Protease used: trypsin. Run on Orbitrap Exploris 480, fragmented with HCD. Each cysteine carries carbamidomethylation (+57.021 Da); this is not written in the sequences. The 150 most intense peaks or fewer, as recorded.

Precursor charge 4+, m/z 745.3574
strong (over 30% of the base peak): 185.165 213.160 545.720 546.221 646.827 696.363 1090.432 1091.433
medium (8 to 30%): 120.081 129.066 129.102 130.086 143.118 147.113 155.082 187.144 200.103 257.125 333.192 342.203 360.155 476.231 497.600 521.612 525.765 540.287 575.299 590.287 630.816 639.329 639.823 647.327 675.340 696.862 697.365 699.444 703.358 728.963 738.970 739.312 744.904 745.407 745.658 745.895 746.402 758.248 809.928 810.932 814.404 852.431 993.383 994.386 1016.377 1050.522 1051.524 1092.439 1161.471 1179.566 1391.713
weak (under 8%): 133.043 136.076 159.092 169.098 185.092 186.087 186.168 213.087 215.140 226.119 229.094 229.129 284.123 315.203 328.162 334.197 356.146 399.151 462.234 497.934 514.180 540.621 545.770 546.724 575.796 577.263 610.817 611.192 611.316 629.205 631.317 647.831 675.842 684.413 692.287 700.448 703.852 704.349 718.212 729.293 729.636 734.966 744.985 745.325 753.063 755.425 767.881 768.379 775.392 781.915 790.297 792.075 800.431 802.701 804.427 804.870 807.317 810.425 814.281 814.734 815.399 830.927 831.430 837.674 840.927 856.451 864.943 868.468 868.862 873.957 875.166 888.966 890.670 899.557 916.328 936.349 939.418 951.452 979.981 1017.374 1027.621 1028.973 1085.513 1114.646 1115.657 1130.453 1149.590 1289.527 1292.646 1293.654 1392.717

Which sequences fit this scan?
LVEPEEPREAAAVVAGAGAAPGEDDDEWK, 99%

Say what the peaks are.
y1 at 147.113, y2 at 333.192, y3 at 462.234, y4 at 577.263, y5 at 692.287, y6 at 807.317, y7 at 936.349, y8 at 993.383, y9 at 1090.432, y9++ at 545.720, y10 at 1161.471, y12 at 1289.527, b2 at 213.160, b3 at 342.203, b12 at 1292.646, b12++ at 646.827, b13 at 1391.713, b13++ at 696.363, b16++ at 809.928, b18++ at 873.957, y1-H2O at 129.102, y1-NH3 at 130.086, y6-NH3 at 790.297, b18-H2O++ at 864.943, a2 at 185.165, internal-AG at 129.066, internal-PG at 155.082, internal-AP at 169.098, internal-GAG at 186.087, internal-AGA at 200.103, internal-APG at 226.119, internal-AGAG at 257.125, internal-PGE at 284.123, internal-EPE at 356.146, internal-PGED at 399.151, internal-PGEDD at 514.180, internal-PGEDDD at 629.205, immonium W at 159.092, a2 M+1 at 186.168, y2 M+1 at 334.197, y9++ M+1 at 546.221, y9++ M+2 at 546.724, b12++ M+1 at 647.327, b12++ M+2 at 647.831, b13++ M+1 at 696.862, b13++ M+2 at 697.365, b16++ M+1 at 810.425, b16++ M+2 at 810.932, y8 M+1 at 994.386, y9 M+1 at 1091.433, y9 M+2 at 1092.439, b12 M+1 at 1293.654, b13 M+1 at 1392.717

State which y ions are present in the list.
y1, y2, y3, y4, y5, y6, y7, y8, y9, y10 and y12.

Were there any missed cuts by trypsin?
Cleavage was missed after R8, for a total of 1.

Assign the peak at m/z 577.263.
Assignment for m/z 577.263: y4, i.e. the last 4 residues (DEWK), charge 1+.

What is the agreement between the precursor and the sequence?
The calculated m/z comes out at 745.3558, for an error of +2.1 ppm.